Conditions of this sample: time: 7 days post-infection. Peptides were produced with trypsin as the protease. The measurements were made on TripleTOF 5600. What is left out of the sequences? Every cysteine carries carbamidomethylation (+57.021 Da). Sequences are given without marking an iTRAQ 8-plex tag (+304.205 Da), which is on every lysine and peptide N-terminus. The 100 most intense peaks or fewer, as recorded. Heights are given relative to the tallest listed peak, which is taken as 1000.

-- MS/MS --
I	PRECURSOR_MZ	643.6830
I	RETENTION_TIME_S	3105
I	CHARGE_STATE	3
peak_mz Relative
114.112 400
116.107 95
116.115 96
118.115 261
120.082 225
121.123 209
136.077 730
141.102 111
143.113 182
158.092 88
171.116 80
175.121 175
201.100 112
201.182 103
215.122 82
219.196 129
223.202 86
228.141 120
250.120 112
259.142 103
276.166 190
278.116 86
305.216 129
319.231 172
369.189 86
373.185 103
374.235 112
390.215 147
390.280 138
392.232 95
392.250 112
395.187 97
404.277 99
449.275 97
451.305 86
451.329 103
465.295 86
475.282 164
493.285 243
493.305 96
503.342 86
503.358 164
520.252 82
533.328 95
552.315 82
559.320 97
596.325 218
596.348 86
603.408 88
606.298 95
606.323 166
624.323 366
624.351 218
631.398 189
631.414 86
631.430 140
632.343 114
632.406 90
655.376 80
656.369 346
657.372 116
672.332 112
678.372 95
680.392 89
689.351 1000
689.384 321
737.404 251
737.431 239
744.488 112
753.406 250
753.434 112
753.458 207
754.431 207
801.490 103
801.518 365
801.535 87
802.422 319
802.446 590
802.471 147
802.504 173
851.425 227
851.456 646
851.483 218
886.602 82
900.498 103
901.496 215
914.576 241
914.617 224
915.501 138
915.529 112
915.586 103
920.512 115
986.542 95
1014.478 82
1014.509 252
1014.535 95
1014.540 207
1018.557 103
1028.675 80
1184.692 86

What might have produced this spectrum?
STMINYLLGLENTR
Confidence: very high

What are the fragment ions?
- 175.121: y1+ +R
- 276.166: y2+ +T
- 390.215: y3+ +N
- 632.343: y5+ +LE
- 689.351: y6+ +G
- 802.446: y7+ +L
- 915.529: y8+ +L
- 392.250: b1+ +S
- 493.285: b2+ +T
- 624.323: b3+ +M
- 737.404: b4+ +I
- 851.456: b5+ +N
- 1014.535: b6+ +Y
- 158.092: y1-NH3+
- 259.142: y2-NH3+
- 373.185: y3-NH3+
- 672.332: y6-NH3+
- 475.282: b2-H2O+
- 606.323: b3-H2O+
- 465.295: a2+
- 596.348: a3+
- 136.077: Y immonium
- 305.216: tag ion
- 114.112: reporter ion
- 116.107: reporter ion
- 116.115: reporter ion
- 118.115: reporter ion
- 121.123: reporter ion

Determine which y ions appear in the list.
y1, y2, y3, y5, y6, y7 and y8.

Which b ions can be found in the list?
b1, b2, b3, b4, b5 and b6.

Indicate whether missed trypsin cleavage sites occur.
Count: 0.